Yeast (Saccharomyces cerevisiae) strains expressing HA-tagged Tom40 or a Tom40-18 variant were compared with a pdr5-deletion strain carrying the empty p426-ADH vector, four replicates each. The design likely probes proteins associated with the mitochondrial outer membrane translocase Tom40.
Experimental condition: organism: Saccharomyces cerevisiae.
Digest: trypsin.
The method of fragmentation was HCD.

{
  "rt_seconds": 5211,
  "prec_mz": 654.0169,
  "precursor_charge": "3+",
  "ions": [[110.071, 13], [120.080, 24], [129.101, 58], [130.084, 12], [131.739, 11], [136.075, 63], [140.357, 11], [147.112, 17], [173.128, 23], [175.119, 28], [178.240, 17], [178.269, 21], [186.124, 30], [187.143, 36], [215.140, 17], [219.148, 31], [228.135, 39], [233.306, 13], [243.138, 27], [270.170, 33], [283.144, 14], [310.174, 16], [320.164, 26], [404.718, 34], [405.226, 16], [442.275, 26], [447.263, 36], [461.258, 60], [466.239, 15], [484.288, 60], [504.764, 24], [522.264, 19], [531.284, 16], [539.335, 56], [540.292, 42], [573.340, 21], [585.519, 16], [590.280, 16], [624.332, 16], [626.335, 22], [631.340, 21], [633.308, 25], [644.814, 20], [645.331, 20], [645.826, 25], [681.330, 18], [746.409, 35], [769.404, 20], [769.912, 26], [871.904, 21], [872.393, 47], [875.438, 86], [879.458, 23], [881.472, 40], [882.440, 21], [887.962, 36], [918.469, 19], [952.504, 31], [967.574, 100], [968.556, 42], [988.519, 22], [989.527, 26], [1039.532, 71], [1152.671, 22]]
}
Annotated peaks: 147.112 [y1 +K], 310.174 [y2 +Y], 881.472 [y7], 952.504 [y8 +A], 1039.532 [y9 +S], 887.962 [y15 2+], 186.124 [b2 +GK], 404.718 [b7 2+], 461.258 [b8 2+ +I], 540.292 [b10 2+ +SA], 769.404 [b14 2+], 129.101 [y1-H2O], 130.084 [y1-NH3], 879.458 [y15-NH3 2+], 283.144 [b3-H2O], 531.284 [b10-H2O 2+], 631.340 [b12-H2O 2+], 110.071 [imm H], 136.075 [imm Y], 769.912 [b14 2+ isotope]
Candidate: GKDIKHEISASLEELYK, probability 0.99
Mods: none; Calculated monoisotopic mass: 1959.0313 Da; Precursor error: -1.2 ppm; Backbone bonds with an ion: 8 of 16; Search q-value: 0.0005